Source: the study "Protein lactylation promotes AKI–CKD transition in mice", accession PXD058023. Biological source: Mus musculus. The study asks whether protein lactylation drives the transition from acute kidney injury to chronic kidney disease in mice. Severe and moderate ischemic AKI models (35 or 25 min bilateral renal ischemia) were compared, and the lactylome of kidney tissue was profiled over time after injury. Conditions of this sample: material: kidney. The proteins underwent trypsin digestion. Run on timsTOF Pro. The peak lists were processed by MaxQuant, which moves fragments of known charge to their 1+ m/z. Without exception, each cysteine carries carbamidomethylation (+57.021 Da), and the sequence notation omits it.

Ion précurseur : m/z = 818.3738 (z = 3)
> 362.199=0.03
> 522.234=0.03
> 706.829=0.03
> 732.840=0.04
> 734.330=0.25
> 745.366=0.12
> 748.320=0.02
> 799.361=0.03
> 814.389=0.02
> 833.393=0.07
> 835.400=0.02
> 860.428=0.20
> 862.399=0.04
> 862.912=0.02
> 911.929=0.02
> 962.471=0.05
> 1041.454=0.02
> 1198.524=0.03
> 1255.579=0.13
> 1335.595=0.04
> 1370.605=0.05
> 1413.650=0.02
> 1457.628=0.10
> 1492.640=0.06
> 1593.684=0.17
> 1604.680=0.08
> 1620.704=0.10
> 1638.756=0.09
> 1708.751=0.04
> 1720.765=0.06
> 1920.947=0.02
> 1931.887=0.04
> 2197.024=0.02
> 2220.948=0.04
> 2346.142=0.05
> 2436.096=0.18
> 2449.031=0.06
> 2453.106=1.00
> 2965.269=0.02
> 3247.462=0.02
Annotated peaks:
y3: 362.199
y4: 522.234
y7: 860.428
y11^2: 732.840
y13: 1708.751
b6: 745.366
b11: 1492.640
b12: 1593.684
b15: 1931.887
p: 2453.106
Plausible peptides:
1. RTCVDIDECK[+86.0368]ETPQLCSQK, probability 0.40
Neutral mass: 2452.100 Da